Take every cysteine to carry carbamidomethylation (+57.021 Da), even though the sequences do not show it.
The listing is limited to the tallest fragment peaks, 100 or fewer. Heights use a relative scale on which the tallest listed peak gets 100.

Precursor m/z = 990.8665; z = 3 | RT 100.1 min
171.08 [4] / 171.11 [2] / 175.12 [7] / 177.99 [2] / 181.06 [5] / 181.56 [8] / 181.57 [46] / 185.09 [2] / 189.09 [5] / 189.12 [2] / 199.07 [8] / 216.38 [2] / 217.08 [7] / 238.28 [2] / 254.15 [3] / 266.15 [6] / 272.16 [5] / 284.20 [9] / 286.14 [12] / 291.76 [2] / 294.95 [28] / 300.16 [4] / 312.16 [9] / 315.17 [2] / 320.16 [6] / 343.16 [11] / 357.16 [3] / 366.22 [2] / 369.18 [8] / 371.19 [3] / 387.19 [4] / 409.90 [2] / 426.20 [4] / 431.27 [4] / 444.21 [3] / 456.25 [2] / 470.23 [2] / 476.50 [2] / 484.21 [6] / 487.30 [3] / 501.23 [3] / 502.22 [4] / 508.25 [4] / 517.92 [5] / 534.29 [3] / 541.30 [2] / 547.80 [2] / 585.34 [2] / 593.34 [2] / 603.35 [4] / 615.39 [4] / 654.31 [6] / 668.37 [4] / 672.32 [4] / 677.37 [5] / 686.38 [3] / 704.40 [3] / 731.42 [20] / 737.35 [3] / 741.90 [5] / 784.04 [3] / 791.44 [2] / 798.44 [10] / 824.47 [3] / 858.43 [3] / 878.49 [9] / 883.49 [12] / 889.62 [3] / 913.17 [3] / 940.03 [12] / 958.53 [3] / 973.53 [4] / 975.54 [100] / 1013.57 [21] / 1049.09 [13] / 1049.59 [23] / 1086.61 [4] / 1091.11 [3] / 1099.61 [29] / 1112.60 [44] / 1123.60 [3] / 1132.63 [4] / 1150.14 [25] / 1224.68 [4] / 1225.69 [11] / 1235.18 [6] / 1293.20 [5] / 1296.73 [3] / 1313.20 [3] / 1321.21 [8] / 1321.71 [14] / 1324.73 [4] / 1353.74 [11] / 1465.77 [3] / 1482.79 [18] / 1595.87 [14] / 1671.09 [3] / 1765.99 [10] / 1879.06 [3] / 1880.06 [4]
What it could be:
1) ESLGDK(ac)TTAFLK(ac)IEQLHPFPFAQLR [very likely]
Elemental formula: C138H212N34O39 | Theoretical neutral mass: 2969.5651 Da | Intensity explained: 71% | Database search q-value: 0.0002 | Protein's organism: Saccharomyces cerevisiae | Measured neutral mass: 2969.578 Da | Residues the ladder does not order: E1-S2, P20-F21, A22-L24
Fragment matches: 171.11 internal LG, 175.12 y1+, 189.09 a2+, 199.07 b2-H2O+, 217.08 b2+, 254.15 internal K(ac)T-H2O, 272.16 internal K(ac)T, 284.20 internal LK(ac), 286.14 internal DK(ac), 312.16 b3-H2O+, 320.16 internal TAF, 343.16 internal GDK(ac), 366.22 y6++, 369.18 b4-H2O+, 371.19 internal IEQ, 387.19 b4+, 431.27 internal FLK(ac), 444.21 internal GDK(ac)T, 456.25 internal LGDK(ac), 484.21 b5-H2O+, 487.30 y4+, 502.22 b5+, 508.25 internal EQLH, 541.30 internal K(ac)IEQ, 654.31 b6-H2O+, 672.32 b6+, 731.42 y6+, 741.90 y12++, 798.44 y13++, 878.49 y7+, 883.49 y14++, 940.03 y15++, 975.54 y8+, 1013.57 y16++, 1049.09 y17++, 1049.59 y17++ isotope, 1091.11 y18-NH3++, 1099.61 y18++, 1112.60 y9+, 1150.14 y19++, 1225.69 y10+, 1235.18 y20++, 1321.21 y22++, 1321.71 y22++ isotope, 1353.74 y11+, 1482.79 y12+, 1595.87 y13+, 1765.99 y14+, 1879.06 y15+, 1880.06 y15+ isotope

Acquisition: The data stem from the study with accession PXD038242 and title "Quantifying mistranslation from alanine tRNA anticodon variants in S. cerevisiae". The origin of the sample is Saccharomyces cerevisiae. Sample conditions: material: cells; medium: medium lacking leucine and uracil. The digest was prepared with trypsin. MS2 spectra: HCD, acquired on Orbitrap Eclipse.